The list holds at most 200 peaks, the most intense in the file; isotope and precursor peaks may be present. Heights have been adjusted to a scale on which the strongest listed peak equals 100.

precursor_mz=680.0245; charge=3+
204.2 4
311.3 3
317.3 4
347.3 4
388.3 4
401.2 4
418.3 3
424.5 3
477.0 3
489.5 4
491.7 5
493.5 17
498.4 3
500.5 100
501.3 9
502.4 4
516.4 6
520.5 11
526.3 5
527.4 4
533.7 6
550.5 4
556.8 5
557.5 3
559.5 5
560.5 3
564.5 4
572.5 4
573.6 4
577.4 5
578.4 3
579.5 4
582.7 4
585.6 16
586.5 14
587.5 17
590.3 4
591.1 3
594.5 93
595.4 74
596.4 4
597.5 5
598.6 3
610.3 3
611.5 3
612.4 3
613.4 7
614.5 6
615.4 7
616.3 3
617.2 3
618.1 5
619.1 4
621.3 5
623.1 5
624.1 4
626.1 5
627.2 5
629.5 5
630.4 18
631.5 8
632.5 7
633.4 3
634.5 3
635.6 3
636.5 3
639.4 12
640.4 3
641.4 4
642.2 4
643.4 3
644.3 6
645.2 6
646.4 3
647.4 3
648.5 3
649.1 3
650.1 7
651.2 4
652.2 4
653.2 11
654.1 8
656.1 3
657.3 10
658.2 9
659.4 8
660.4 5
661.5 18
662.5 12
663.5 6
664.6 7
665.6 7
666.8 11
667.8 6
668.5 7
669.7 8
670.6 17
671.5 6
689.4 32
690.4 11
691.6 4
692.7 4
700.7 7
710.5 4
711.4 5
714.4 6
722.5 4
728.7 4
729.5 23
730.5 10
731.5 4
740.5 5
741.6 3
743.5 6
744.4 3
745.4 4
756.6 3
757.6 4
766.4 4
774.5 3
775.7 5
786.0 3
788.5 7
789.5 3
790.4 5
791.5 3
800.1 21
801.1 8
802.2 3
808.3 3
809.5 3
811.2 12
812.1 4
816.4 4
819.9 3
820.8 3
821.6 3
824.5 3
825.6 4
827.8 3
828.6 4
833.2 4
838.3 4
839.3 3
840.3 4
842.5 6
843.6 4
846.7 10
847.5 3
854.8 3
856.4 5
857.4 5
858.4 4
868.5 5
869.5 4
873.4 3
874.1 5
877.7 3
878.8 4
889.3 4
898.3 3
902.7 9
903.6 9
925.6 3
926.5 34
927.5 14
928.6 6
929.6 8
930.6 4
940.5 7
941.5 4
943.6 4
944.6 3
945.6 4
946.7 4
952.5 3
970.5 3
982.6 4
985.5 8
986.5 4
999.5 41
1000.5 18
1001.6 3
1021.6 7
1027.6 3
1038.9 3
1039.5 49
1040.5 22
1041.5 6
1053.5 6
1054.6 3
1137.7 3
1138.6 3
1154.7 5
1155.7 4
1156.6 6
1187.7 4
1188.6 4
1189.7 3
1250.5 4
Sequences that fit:
#1 LGPEEITADIPNVGE(+14.02)AALSK - 85%
Modifications: methylation on E15 | Mass error: -5.6 ppm | Observed mass: 2037.052 Da | Order not fixed by the main ion series: L1-E5, A8-D9, P11-N12, G14-A16, L18-K20
Annotation: 500.5 [y10²⁺], 1039.5 [b10], 999.5 [y10], 926.5 [b9], 689.4 [y7], 1040.5 [b10 M+1], 1000.5 [y10 M+1], 927.5 [b9 M+1], 811.2 [b16²⁺], 639.4 [b6], 690.4 [y7 M+1], 520.5 [b10²⁺], 846.7 [b17²⁺], 788.5 [y8], 740.5 [b7], 526.3 [b5], 347.3 [y3], 640.4 [b6 M+1], 789.5 [y8 M+1], 418.3 [y4]

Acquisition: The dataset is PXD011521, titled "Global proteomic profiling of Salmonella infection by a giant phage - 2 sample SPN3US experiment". Proteolysis: trypsin. These spectra were measured on LTQ Orbitrap Velos. Fragment masses are of low resolution, good to about 0.5 m/z.